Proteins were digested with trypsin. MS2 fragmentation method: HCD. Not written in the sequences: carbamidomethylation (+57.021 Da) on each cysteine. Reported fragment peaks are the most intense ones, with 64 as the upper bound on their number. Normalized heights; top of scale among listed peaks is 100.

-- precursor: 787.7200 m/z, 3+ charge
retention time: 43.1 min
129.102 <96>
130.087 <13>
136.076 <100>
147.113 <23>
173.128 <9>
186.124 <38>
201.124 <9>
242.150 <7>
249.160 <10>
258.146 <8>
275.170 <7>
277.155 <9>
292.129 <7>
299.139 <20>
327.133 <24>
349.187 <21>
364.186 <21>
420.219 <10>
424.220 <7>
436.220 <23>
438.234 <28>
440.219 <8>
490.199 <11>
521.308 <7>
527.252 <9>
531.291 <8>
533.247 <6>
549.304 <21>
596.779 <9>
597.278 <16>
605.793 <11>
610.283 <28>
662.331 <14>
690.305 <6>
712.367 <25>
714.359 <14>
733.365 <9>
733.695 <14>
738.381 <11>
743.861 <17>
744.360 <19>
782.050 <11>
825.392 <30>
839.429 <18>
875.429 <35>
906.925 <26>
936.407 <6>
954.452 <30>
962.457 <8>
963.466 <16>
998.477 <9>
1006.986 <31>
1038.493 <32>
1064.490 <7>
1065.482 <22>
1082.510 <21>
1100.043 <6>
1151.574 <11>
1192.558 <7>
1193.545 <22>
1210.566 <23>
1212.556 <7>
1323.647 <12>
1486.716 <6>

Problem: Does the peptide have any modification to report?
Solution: No modifications to list.

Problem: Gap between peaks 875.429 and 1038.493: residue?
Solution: The gap comes to 163.064. The residue that fits is tyrosine (Y), residue mass 163.063.

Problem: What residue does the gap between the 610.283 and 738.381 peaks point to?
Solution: The interval measures 128.098 and matches lysine (K), residue mass 128.095.

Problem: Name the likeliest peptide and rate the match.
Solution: YGKSLYYYIQQDTKGDYQK - secure

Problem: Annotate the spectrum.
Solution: [(129.102, "y1-H2O"), (130.087, "y1-NH3"), (136.076, "imm Y"), (147.113, "y1"), (173.128, "internal-SL-CO"), (186.124, "internal-GK"), (201.124, "internal-SL"), (242.150, "internal-IQ"), (249.160, "internal-LY-CO"), (258.146, "y2-NH3"), (275.170, "y2"), (277.155, "internal-LY"), (292.129, "internal-YQ"), (299.139, "internal-YY-CO"), (327.133, "internal-YY"), (349.187, "b3"), (364.186, "internal-SLY"), (420.219, "y7++"), (436.220, "b4"), (438.234, "y3"), (440.219, "internal-LYY"), (490.199, "internal-YYY"), (521.308, "a5"), (527.252, "internal-SLYY"), (531.291, "b5-H2O"), (533.247, "y9-NH3++"), (549.304, "b5"), (596.779, "y10-H2O++"), (597.278, "y10-NH3++"), (605.793, "y10++"), (610.283, "y5"), (662.331, "y11++"), (712.367, "b6"), (714.359, "y17+++"), (733.365, "y18+++"), (733.695, "y18+++ 13C"), (738.381, "y6"), (743.861, "y12++"), (744.360, "y12++ 13C"), (782.050, "precursor-NH3+++"), (825.392, "y13++"), (839.429, "y7"), (875.429, "b7"), (906.925, "y14++"), (954.452, "y8"), (962.457, "b16++"), (963.466, "y15++"), (998.477, "y16-NH3++"), (1006.986, "y16++"), (1038.493, "b8"), (1064.490, "y9-H2O"), (1065.482, "y9-NH3"), (1082.510, "y9"), (1151.574, "b9"), (1192.558, "y10-H2O"), (1193.545, "y10-NH3"), (1210.566, "y10"), (1323.647, "y11"), (1486.716, "y12")]